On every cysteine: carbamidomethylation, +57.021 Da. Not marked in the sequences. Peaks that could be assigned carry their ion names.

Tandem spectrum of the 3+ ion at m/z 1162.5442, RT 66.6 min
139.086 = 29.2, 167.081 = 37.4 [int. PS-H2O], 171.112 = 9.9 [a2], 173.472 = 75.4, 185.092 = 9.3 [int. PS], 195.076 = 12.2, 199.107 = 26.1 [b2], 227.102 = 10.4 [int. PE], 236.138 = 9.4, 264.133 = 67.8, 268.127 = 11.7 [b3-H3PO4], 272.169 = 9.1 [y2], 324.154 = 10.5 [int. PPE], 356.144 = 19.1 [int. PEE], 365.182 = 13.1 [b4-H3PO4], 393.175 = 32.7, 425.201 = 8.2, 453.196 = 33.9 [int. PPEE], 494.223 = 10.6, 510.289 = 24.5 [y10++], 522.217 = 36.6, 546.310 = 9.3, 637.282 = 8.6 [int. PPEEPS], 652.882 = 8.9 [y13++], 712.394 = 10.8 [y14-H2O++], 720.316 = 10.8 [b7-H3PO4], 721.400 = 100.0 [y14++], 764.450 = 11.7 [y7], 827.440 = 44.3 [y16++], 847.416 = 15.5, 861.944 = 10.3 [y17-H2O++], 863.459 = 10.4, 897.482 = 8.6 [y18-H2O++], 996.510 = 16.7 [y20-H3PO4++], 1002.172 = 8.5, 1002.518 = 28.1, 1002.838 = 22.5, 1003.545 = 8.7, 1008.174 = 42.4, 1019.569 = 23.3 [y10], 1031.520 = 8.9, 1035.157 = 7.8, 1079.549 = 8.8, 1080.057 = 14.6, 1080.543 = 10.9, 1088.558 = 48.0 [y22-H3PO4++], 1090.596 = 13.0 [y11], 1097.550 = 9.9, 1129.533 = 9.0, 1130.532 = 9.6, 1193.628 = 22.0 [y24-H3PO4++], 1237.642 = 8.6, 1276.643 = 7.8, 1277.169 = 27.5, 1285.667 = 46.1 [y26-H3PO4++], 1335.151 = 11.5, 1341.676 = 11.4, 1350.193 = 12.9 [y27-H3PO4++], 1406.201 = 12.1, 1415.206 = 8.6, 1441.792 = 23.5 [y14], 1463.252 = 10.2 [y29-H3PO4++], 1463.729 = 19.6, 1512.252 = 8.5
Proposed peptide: TPS(+79.97)PPEEPSPLPSPT(+79.97)ASPN(+0.98)HTLAPASPAPARPR (0.90)
Chemical formula: C146H231N41O54P2 | Calculated mass: 3484.6065 Da | Share of listed intensity explained: 51% | Cleavages seen: 8 of 32 | From protein: Amphiphysin (AMPH, P49418) | Protein's organism: Homo sapiens | Observed mass: 3484.611 Da | Stretches of unproven order: T1-P2, S3-S17, P18-N19, T21-L22, P24-S26, P27-R31, P32-R33

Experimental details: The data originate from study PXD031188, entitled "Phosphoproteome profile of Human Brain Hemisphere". This sample is of Homo sapiens origin. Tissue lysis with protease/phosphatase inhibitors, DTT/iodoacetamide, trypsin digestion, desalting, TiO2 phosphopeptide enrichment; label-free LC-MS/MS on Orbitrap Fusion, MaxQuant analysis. Sample details: material: brain, frontal cortex; hemisphere: left; extract: TiO2 phosphopeptide enrichment. The protein sample was treated with trypsin for digestion. The peptide ions were fragmented by HCD; the mass spectrometer was Orbitrap Fusion.